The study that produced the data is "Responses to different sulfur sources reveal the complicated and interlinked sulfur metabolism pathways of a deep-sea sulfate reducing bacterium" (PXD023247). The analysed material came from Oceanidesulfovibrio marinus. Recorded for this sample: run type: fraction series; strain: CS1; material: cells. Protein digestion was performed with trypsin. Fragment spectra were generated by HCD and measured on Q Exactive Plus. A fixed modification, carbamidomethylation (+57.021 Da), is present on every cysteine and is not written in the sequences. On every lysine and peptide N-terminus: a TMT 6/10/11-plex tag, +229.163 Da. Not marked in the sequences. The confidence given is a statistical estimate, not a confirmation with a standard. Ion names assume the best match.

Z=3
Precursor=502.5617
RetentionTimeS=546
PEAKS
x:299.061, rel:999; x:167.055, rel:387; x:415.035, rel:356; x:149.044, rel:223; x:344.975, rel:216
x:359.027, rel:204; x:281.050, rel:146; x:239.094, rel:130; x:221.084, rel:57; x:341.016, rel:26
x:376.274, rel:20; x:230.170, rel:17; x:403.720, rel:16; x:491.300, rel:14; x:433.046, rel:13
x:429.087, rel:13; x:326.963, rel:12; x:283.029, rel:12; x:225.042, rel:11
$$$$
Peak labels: y1 +K 376.274 | y2 +D 491.300 | whole tag 230.170
Peptide: M(+15.99)DECSM(+15.99)DK, very likely
Intensity explained: 2%; Cleavages seen: 2 of 7; Precursor neutral mass: 1504.663 Da